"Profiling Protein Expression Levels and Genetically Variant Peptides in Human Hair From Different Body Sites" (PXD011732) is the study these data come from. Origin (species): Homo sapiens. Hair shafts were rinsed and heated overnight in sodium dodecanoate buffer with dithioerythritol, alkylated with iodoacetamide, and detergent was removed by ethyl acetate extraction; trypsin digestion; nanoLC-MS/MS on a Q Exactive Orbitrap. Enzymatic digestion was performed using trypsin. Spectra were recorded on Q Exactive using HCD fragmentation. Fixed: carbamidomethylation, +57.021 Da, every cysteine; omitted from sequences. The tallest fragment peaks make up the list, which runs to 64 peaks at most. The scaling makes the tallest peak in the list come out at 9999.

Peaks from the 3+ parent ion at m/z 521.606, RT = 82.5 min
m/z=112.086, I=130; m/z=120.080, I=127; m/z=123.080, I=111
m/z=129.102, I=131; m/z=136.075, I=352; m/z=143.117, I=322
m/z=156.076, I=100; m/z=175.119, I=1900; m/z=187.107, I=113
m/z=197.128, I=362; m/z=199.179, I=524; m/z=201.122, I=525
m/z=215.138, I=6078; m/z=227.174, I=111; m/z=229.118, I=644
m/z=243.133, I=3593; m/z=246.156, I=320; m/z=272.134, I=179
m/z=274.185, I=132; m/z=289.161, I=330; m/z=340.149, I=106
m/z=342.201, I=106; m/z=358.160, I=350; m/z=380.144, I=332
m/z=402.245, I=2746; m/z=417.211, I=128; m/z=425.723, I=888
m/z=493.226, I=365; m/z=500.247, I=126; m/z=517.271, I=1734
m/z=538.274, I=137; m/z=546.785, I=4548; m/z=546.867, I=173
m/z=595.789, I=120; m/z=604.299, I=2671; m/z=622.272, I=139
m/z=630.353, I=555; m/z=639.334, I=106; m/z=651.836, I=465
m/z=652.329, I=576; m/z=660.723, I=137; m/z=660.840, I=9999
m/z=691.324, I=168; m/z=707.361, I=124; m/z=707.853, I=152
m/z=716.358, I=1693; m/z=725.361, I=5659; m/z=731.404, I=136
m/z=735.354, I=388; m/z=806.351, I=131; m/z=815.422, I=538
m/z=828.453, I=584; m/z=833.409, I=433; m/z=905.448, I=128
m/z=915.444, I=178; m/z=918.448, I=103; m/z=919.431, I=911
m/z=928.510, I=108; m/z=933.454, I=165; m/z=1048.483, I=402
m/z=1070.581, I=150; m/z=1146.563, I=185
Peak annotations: 175.119 (y1), 289.161 (y2), 402.245 (y3), 517.271 (y4), 630.353 (y5), 731.404 (y6), 828.453 (y7), 1070.581 (y9), 604.299 (y10++), 660.840 (y11++), 725.361 (y12++), 243.133 (b2), 493.226 (b4), 735.354 (b6), 933.454 (b8), 272.134 (y2-NH3), 500.247 (y4-NH3), 595.789 (y10-NH3++), 651.836 (y11-H2O++), 652.329 (y11-NH3++), 716.358 (y12-H2O++), 915.444 (b8-H2O), 215.138 (a2), 707.361 (a6), 201.122 (int. ID-CO), 229.118 (int. ID), 342.201 (int. IDL), 380.144 (int. ELD(na)), 112.086 (immonium R-NH3)
Proposed sequence: IELDIEPTIDLNR with a sodium ion in place of a proton (+21.982 Da); the site is not settled
Assignment confidence: 90%
Observed mass: 1561.796 Da